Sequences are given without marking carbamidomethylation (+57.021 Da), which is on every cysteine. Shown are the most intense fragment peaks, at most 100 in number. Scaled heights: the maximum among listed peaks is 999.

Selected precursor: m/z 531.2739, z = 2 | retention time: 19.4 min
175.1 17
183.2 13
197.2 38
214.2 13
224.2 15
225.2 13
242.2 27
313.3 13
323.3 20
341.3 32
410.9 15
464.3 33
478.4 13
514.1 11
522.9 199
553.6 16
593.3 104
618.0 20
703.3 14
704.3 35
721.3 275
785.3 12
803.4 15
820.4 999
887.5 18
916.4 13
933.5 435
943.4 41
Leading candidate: KIVQECER [95%]
Modifications: only the fixed ones; Matched intensity: 82%; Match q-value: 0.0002; Neutral mass: 1060.533 Da
Fragment assignments: 175.1 [y1] | 214.2 [a2] | 242.2 [b2] | 313.3 [a3] | 323.3 [b3-H2O] | 341.3 [b3] | 464.3 [y3] | 593.3 [y4] | 704.3 [y5-NH3] | 721.3 [y5] | 820.4 [y6] | 887.5 [b7] | 933.5 [y7]

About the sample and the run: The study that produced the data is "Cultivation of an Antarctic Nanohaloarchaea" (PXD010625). Recorded for this sample: run type: fraction series; organism: Candidatus Nanohaloarchaeum antarcticus with Halorubrum lacusprofundi (enrichment co-culture); material: cells (whole cell protein extract); extract: SDS-PAGE gel slice, in-gel trypsin digest; fraction: gel slice 95-175 kDa. Cleavage enzyme: trypsin. Data acquired on Orbitrap Fusion Lumos. Fragment tolerance: 0.5 m/z.